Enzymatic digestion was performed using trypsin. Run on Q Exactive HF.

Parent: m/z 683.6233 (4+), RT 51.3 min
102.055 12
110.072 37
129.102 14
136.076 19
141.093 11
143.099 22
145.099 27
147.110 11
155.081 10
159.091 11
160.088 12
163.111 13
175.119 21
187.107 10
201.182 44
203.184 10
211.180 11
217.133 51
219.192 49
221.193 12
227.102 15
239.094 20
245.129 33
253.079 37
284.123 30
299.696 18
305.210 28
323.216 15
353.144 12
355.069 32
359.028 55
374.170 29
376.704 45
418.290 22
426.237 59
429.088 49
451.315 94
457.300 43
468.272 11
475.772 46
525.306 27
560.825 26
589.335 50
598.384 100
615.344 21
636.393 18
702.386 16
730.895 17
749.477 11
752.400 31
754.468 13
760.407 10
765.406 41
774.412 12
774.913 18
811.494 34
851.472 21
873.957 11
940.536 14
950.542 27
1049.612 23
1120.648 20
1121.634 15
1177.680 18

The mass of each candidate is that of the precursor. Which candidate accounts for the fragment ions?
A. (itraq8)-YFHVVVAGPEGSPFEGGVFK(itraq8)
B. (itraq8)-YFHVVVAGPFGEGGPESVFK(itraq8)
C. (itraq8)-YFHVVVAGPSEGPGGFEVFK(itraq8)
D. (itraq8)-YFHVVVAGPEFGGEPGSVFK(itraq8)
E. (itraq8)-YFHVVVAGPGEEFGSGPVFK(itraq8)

The answer is A, (itraq8)-YFHVVVAGPEGSPFEGGVFK(itraq8).

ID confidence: confident, 99%
Fragment annotation:
102.055  immonium E
110.072  immonium H
136.076  immonium Y
155.081  internal GP
217.133  internal PF-CO
227.102  internal PE
245.129  internal PF
284.123  internal GPE
299.696  y2^2
305.210  intact tag
374.170  internal PFE
376.704  b3^2
426.237  b4^2
451.315  y1
468.272  b1
475.772  b5^2
525.306  b6^2
560.825  b7^2
589.335  b8^2
598.384  y2
615.344  b2
702.386  b10^2
730.895  b11^2
752.400  b3
754.468  y4
765.406  b12-H2O^2
774.412  b12^2
774.913  b12^2 iso1
811.494  y5
851.472  b4
940.536  y6
950.542  b5
1049.612  b6
1120.648  b7
1177.680  b8